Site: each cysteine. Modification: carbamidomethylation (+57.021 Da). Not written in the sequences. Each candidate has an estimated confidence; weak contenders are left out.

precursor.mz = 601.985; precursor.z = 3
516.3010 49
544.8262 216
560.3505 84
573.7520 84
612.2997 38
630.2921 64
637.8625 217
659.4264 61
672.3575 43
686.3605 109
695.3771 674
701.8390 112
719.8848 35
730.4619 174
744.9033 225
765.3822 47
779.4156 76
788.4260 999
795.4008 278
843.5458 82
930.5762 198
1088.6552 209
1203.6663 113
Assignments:
560.3505 → y4
659.4264 → y5 +V
730.4619 → y6 +A
843.5458 → y7 +L
930.5762 → y8 +S
1088.6552 → y10 +GT
544.8262 → y10^2
1203.6663 → y11 +D
637.8625 → y12^2 +A
695.3771 → y13^2 +D
744.9033 → y14^2 +V
788.4260 → y15^2 +S
686.3605 → y13-18^2
779.4156 → y15-18^2
Leading candidate: DISVDADGTSLAVKEKR, 90%
Modified residues: none; Explained intensity: 82%; Measured neutral mass: 1802.933 Da

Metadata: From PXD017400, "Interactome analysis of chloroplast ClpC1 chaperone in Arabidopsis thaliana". Taxonomy: Arabidopsis thaliana. The sample: material: rosette leaf, StrepTactin affinity eluate. enzyme=trypsin. The data come from Q Exactive.